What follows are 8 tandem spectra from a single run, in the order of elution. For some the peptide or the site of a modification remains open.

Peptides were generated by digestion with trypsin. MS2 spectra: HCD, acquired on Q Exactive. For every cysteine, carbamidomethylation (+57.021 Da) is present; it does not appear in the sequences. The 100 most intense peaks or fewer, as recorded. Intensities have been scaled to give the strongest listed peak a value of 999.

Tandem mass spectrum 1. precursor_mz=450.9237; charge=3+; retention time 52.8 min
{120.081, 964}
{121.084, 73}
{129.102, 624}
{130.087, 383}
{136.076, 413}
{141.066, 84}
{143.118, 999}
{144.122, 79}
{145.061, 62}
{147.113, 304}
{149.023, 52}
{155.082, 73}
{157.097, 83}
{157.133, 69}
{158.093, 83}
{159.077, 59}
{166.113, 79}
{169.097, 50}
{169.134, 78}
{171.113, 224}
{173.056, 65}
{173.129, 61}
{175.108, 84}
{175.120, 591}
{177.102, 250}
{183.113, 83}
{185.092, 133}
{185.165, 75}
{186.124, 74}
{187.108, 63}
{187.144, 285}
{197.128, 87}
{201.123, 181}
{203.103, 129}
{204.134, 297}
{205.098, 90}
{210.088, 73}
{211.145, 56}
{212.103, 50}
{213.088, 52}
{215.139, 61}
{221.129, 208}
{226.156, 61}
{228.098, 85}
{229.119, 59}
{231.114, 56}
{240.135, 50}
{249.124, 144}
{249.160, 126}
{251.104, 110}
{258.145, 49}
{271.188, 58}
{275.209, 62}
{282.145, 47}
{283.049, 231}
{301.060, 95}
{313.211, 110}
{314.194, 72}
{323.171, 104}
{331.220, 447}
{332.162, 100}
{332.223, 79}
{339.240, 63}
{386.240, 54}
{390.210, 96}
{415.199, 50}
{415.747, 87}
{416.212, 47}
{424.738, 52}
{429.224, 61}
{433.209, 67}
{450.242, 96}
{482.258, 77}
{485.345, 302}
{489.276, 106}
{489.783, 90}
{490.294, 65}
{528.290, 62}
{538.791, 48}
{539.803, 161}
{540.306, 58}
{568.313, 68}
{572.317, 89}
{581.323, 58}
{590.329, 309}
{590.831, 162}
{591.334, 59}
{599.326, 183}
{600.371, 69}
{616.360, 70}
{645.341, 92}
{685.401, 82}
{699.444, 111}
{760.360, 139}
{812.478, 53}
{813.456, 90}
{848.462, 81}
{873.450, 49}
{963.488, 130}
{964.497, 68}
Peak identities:
120.08: imm F
121.08: imm F isotope
143.12: a2
144.12: a2 isotope
158.09: y1-NH3
166.11: y2 2+
171.11: b2
175.12: y1
313.21: y2-H2O
314.19: y2-NH3
331.22: y2
332.22: y2 isotope
415.75: y7 2+
429.22: y3-NH3
489.28: y8 2+
489.78: y8 2+ isotope
528.29: y4-NH3
539.80: y9 2+
540.31: y9 2+ isotope
581.32: y10-H2O 2+
590.33: y10 2+
590.83: y10 2+ isotope
591.33: y10 2+ 2nd isotope
599.33: y5-NH3
616.36: y5
812.48: y7-H2O
813.46: y7-NH3
Best candidate: AVTTFTIAVDRR with an M+1 precursor (secure, 99%)
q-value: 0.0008
Precursor neutral mass: 1349.749 Da (M+1 peak)

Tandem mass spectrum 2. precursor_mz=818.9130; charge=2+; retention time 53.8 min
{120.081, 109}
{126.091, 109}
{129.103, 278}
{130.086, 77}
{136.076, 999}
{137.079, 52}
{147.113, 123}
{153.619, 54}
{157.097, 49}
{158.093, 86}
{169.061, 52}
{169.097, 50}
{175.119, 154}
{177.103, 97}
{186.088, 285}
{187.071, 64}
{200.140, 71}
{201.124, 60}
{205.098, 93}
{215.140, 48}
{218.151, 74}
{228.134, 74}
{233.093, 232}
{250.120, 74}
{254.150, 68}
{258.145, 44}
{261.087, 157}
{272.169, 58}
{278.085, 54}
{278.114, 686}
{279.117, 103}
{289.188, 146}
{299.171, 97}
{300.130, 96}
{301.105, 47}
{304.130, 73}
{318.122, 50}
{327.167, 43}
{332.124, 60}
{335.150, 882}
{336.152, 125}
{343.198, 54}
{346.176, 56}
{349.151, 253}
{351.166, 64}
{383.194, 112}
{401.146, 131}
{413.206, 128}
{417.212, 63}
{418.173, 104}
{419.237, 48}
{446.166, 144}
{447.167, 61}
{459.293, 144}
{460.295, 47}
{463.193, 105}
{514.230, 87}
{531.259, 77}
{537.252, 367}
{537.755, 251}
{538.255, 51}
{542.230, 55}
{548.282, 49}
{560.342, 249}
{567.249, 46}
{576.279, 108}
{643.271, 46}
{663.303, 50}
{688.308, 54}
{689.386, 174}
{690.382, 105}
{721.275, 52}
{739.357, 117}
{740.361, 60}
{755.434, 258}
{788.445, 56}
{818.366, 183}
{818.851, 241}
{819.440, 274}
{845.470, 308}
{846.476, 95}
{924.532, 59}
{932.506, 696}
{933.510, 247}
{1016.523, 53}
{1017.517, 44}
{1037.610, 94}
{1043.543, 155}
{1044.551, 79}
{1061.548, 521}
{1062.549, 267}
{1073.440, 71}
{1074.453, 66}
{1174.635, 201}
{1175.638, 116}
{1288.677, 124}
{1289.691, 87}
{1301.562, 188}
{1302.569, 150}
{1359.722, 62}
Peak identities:
129.10: y1-H2O
130.09: y1-NH3
136.08: imm Y
137.08: imm Y isotope
147.11: y1
157.10: int. GV
158.09: int. NA-CO
186.09: int. NA
200.14: y2-H2O
201.12: y2-NH3
218.15: y2
228.13: int. NL
250.12: a2
261.09: b2-NH3
272.17: int. TR(me)
278.11: b2
279.12: b2 isotope
289.19: y3
299.17: int. ANL
300.13: int. NAN
332.12: b3-NH3
349.15: b3
446.17: b4-NH3
447.17: b4-NH3 isotope
463.19: b4
548.28: a5
560.34: y5
576.28: b5
689.39: y6
845.47: y8
846.48: y8 isotope
932.51: y9
933.51: y9 isotope
1043.54: y10-H2O
1044.55: y10-H2O isotope
1061.55: y10
1062.55: y10 isotope
1174.64: y11
1175.64: y11 isotope
1288.68: y12
1289.69: y12 isotope
1359.72: y13
Best candidate: YNANLESGVETR(me)AAK (favoured, 65%) / YNANLESGVE(me)TRAAK (outside chance, 20%)
Precursor neutral mass: 1635.811 Da

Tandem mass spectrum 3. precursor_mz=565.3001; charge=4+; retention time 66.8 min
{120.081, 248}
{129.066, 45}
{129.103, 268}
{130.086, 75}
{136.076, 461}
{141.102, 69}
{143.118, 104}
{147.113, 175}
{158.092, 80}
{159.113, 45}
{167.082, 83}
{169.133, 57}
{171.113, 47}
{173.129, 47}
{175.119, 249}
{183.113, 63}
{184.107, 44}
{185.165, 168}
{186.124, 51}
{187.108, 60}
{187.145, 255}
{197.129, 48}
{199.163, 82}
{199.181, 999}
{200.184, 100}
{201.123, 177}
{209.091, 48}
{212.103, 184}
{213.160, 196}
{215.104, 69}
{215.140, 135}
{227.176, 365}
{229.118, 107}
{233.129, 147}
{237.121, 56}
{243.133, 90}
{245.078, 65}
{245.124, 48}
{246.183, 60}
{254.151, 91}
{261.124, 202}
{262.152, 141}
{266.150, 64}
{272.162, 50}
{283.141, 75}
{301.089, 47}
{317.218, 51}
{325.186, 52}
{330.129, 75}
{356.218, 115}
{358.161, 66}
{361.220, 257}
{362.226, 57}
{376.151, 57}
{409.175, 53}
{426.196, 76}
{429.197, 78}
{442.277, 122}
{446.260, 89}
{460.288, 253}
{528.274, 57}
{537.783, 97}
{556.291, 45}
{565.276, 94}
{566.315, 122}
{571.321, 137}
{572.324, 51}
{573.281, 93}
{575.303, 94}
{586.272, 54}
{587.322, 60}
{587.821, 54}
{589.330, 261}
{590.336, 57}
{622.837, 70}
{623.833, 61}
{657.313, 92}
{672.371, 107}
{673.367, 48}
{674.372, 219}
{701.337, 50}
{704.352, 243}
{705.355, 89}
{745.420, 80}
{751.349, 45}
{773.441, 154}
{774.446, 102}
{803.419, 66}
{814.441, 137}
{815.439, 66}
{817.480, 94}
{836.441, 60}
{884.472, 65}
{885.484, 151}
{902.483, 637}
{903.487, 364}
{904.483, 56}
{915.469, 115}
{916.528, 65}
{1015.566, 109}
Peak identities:
120.08: b2-NH3 2+
136.08: imm Y
158.09: y1-NH3
175.12: y1
184.11: b3-H2O 2+
245.12: y2-NH3
262.15: y2
283.14: int. APN
361.22: y3
362.23: y3 isotope
376.15: int. DPY
426.20: int. PNVD
442.28: y4-H2O
460.29: y4
537.78: b9 2+
571.32: b5
572.32: b5 isotope
587.32: b10 2+
587.82: b10 2+ isotope
589.33: y5
590.34: y5 isotope
622.84: b11 2+
704.35: y6
705.36: y6 isotope
803.42: y7
814.44: b7
815.44: b7 isotope
Best candidate: VRD(me)SVKDPYVAPNVDEVVSR (uncertain, 50%) / VR(me)DSVKDPYVAPNVDEVVSR (outside chance, 15%) / VRDSVKD(me)PYVAPNVDEVVSR (outside chance, 15%) / none of these (outside chance, 20%)
Precursor neutral mass: 2257.171 Da

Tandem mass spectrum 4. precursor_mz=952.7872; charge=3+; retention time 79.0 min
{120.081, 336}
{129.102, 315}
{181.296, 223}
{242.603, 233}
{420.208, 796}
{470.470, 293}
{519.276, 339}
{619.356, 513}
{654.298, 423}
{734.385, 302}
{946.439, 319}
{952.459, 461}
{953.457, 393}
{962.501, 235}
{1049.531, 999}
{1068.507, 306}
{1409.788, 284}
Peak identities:
619.36: y5
654.30: b6
734.39: y6
946.44: precursor-NH3 3+
962.50: y8
1049.53: y9
Best candidate: ICATHAGITVGEDGASHQSVEDISLMR with an M+2 precursor (uncertain, 60%) / none of these (uncertain, 40%)
Precursor neutral mass: 2855.340 Da (M+2 peak)

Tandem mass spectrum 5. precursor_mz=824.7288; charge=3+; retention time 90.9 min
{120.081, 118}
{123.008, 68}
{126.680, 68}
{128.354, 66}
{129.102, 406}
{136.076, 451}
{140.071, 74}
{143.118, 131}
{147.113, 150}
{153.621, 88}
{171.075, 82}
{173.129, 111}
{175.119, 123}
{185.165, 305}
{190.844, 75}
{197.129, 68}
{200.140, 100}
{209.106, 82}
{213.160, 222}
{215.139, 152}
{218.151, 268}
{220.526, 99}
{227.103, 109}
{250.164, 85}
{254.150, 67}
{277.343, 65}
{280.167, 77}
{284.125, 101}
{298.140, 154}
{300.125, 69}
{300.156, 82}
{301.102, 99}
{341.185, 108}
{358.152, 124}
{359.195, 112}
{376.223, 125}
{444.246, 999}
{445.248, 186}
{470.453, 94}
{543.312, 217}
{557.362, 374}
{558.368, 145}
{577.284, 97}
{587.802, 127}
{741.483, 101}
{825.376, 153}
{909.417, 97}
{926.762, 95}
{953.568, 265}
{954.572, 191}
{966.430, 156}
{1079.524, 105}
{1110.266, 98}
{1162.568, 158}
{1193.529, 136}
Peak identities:
129.10: y1-H2O
136.08: imm Y
147.11: y1
200.14: y2-H2O
218.15: y2
298.14: int. PEA
358.15: b3
359.20: int. TISG
444.25: y4
445.25: y4 isotope
543.31: y5
909.42: b8
966.43: b9
1079.52: b10
1162.57: b11-H2O
1193.53: y11
Best candidate: GYHYSTISGITVSTSDMEVPEAK (probable, 90%)
Precursor neutral mass: 2471.165 Da

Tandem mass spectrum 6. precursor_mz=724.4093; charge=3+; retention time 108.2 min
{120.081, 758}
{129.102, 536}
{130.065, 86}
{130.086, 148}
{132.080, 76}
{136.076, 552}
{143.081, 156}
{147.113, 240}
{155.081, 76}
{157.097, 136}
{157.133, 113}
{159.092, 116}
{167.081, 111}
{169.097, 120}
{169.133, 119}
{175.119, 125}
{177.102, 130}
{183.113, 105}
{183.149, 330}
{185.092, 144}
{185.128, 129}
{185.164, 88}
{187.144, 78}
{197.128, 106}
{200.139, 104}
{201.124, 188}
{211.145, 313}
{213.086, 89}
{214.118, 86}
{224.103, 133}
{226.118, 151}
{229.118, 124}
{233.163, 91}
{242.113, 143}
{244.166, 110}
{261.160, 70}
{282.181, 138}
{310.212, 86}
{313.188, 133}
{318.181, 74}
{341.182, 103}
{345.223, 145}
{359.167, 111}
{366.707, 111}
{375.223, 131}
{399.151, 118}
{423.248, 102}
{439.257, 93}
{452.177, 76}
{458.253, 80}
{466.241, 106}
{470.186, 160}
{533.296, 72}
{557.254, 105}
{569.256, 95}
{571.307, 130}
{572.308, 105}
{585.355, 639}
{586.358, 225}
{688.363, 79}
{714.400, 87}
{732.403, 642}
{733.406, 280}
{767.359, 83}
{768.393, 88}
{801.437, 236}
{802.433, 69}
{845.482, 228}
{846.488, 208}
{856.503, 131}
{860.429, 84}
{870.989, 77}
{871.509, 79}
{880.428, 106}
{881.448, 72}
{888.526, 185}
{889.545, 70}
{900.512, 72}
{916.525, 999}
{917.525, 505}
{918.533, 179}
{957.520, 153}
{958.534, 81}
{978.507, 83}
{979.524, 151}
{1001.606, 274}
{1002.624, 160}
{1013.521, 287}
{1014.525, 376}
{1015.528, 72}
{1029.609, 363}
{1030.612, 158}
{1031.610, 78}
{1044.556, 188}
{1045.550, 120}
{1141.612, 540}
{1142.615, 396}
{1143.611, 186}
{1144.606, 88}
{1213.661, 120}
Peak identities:
120.08: imm F
129.10: y1-H2O
130.09: y1-NH3
147.11: y1
224.10: int. PSG-H2O
242.11: int. PSG
282.18: int. ALP
310.21: int. PIV
341.18: int. PSGV
359.17: b3
366.71: b6 2+
375.22: y3
423.25: b7 2+
439.26: int. EPIV
557.25: int. PSGVSE
571.31: y11 2+
585.36: y5
586.36: y5 isotope
714.40: y6
732.40: b6
733.41: b6 isotope
801.44: y7
802.43: y7 isotope
845.48: b7
846.49: b7 isotope
888.53: a8
900.51: y8
916.53: b8
917.53: b8 isotope
918.53: b8 2nd isotope
957.52: y9
1029.61: b9
1030.61: b9 isotope
1031.61: b9 2nd isotope
1044.56: y10
1141.61: y11
1142.62: y11 isotope
1143.61: y11 2nd isotope
1144.61: y11 3rd isotope
Best candidate: RSDLIFLALPSGVSEPIVEK with an M+1 precursor (secure, 99%)
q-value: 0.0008
Precursor neutral mass: 2170.206 Da (M+1 peak)

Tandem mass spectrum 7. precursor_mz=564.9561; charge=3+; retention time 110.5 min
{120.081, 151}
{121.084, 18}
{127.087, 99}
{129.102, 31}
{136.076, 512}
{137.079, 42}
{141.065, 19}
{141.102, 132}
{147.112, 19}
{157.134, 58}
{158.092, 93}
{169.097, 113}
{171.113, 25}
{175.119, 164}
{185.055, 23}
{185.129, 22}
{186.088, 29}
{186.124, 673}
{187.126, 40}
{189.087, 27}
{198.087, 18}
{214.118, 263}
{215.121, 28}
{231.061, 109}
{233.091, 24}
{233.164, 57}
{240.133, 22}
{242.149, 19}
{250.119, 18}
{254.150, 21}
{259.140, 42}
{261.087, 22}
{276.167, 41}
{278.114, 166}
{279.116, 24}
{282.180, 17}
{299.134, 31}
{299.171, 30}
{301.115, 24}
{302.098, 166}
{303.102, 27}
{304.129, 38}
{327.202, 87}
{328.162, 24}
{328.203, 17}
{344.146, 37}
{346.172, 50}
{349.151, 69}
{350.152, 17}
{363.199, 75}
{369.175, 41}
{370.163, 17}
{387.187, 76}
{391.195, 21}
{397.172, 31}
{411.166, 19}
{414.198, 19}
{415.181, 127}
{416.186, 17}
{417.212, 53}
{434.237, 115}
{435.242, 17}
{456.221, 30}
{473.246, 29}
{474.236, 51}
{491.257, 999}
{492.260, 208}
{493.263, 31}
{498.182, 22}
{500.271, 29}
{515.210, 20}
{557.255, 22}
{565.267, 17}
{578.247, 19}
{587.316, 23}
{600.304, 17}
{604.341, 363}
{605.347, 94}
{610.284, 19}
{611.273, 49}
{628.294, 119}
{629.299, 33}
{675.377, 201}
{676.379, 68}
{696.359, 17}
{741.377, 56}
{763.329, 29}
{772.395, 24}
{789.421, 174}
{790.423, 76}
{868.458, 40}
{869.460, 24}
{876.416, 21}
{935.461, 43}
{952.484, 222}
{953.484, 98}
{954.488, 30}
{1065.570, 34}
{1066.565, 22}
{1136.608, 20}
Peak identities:
136.08: imm Y
137.08: imm Y isotope
157.13: int. AI-CO
158.09: y1-NH3
171.11: int. LG
175.12: y1
185.13: int. AI
186.09: int. NA
186.12: a2
187.13: a2 isotope
189.09: int. ST
214.12: b2
215.12: b2 isotope
231.06: int. N(deam)D
242.15: int. ALG
250.12: int. YN-CO
259.14: y2-NH3
276.17: y2
278.11: int. YN
279.12: int. YN isotope
299.17: int. NAL
302.10: int. N(deam)DA
303.10: int. N(deam)DA isotope
327.20: b3
328.20: b3 isotope
344.15: int. IN(deam)D
346.17: y3-NH3
349.15: int. YNA
350.15: int. YNA isotope
363.20: y3
391.20: int. IYN
415.18: int. IN(deam)DA
416.19: int. IN(deam)DA isotope
417.21: y4-NH3
434.24: y4
435.24: y4 isotope
456.22: y13 3+
473.25: y5-H2O
491.26: y5
492.26: y5 isotope
493.26: y5 2nd isotope
557.26: b5
587.32: y6-NH3
604.34: y6
605.35: y6 isotope
610.28: b6-H2O
611.27: b6-NH3
628.29: b6
629.30: b6 isotope
675.38: y7
676.38: y7 isotope
741.38: b7
772.40: y8-NH3
789.42: y8
790.42: y8 isotope
935.46: y9-NH3
952.48: y9
953.48: y9 isotope
954.49: y9 2nd isotope
1065.57: y10
1066.57: y10 isotope
1136.61: y11
Best candidate: NVIN(deam)DAIYNALGASTR (secure, 98%)
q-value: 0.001
Precursor neutral mass: 1691.846 Da

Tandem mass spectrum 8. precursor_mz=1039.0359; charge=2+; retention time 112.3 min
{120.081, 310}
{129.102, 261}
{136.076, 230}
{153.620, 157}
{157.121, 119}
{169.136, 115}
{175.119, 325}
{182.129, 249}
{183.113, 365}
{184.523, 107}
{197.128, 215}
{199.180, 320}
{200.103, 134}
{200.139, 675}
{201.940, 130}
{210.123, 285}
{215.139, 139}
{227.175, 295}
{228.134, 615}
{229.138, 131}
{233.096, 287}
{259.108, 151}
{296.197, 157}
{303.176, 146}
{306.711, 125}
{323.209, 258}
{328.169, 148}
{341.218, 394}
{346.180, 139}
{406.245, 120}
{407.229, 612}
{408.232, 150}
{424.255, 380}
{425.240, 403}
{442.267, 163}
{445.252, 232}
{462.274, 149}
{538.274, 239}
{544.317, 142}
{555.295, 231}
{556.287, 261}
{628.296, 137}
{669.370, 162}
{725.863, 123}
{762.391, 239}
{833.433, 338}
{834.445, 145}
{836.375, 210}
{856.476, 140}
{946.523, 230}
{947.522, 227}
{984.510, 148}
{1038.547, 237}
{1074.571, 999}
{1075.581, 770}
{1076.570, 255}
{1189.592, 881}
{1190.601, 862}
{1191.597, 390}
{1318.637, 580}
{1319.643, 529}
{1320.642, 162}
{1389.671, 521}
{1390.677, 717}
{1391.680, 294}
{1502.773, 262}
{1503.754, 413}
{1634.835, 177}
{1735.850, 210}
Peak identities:
175.12: y1
197.13: int. LT-H2O
200.10: int. AAG
200.14: a2
210.12: b2-H2O
215.14: int. LT
228.13: b2
229.14: b2 isotope
233.10: int. TM
303.18: y3
323.21: b3-H2O
328.17: int. LTM-H2O
341.22: b3
346.18: int. LTM
424.26: b4-H2O
425.24: b4-NH3
442.27: b4
445.25: y5
544.32: y6
555.30: b5-H2O
556.29: b5-NH3
669.37: b6-NH3
762.39: y8
833.43: y9
946.52: y10
947.52: y10 isotope
1074.57: y12
1075.58: y12 isotope
1189.59: y13
1190.60: y13 isotope
1191.60: y13 2nd isotope
1318.64: y14
1319.64: y14 isotope
1320.64: y14 2nd isotope
1389.67: y15
1390.68: y15 isotope
1391.68: y15 2nd isotope
1502.77: y16
Best candidate: QVLTMLAEN(deam)GALASMVAAGAR with an M+2 precursor (probable, 90%)
Precursor neutral mass: 2076.057 Da (M+2 peak)